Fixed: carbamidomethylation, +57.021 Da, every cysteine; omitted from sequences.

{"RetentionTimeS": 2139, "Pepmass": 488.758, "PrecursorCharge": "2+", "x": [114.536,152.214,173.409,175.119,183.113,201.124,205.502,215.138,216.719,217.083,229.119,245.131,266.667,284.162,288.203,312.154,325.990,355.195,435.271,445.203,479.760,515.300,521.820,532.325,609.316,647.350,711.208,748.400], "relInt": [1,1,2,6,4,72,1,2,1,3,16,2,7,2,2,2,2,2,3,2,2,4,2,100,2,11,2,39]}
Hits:
1) DLTDPFLR (0.99)
Calculated mass: 975.5025 Da; Source protein: Chemotaxis protein PomA (pomA, A0A0D8FWF5); Neutral mass: 975.501 Da
Explained peaks:
175.12,y1+ +R
288.20,y2+ +L
435.27,y3+ +F
532.33,y4+ +P
266.67,y4++
647.35,y5+ +D
748.40,y6+ +T
229.12,b2+ +DL
515.30,y4-NH3+
312.15,b3-H2O+
201.12,a2+
215.14,int. LT
217.08,int. TD
245.13,int. PF

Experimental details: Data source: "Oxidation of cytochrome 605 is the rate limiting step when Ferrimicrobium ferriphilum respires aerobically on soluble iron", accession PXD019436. This sample is of Ferrimicrobium acidiphilum DSM 19497 origin. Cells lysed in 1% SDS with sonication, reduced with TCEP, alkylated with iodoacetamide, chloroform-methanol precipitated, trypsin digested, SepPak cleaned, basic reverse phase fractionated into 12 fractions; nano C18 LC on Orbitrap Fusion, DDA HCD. Recorded for this sample: strain: DSM 19497; material: cells. Digestion protease: trypsin. The measurements used Orbitrap Fusion as the mass spectrometer and HCD for fragmentation.